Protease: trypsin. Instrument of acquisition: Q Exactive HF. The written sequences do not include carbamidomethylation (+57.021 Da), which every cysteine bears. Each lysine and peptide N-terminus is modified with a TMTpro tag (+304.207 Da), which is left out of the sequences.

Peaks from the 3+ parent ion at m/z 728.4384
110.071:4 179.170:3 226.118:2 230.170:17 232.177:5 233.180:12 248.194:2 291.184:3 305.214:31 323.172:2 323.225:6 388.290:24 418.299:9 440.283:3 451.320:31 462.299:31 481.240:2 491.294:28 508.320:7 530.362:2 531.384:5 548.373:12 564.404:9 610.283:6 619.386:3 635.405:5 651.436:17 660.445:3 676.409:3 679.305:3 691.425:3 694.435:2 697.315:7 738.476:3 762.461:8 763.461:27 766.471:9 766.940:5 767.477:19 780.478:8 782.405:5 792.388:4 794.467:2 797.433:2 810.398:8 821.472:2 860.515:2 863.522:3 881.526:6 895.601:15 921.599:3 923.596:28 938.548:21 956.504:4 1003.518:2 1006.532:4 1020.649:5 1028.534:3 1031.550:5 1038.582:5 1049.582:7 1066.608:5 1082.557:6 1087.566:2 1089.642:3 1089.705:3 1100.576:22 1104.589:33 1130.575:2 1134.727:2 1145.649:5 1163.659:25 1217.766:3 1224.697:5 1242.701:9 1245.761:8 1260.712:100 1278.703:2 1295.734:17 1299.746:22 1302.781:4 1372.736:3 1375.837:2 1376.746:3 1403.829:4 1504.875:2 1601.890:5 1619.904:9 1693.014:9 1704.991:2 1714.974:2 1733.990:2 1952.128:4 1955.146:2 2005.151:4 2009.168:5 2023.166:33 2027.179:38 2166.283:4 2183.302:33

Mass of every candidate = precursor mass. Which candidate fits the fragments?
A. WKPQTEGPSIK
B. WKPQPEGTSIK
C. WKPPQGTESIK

Option C. The counts of b and y ions that match are 12 for A, 14 for B and 19 for C.

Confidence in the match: near certain, 99%
Identified fragments: 1260.712: y_9; 2183.302: prec; 305.214: tag ion; 462.299: b_2++; 451.320: y_1; 491.294: b_1; 923.596: b_2; 1163.659: y_8; 938.548: y_6; 651.436: y_3; 895.601: a_2; 1619.904: b_9; 1242.701: y_9-H2O; 1693.014: y_10; 564.404: y_2; 762.461: y_4-H2O; 1245.761: b_5; 780.478: y_4; 1049.582: y_7-NH3; 881.526: y_5; 610.283: internal PPQGTE; 1020.649: b_3; 1066.608: y_7; 1145.649: y_8-H2O; 766.940: b_8++; 1601.890: b_9-H2O; 1302.781: b_6; 1403.829: b_7; 1217.766: a_5; 863.522: y_5-H2O; 323.172: internal PPQ; 1714.974: b_10-H2O; 481.240: internal PPQGT; 1375.837: a_7; 226.118: internal PQ; 530.362: internal KP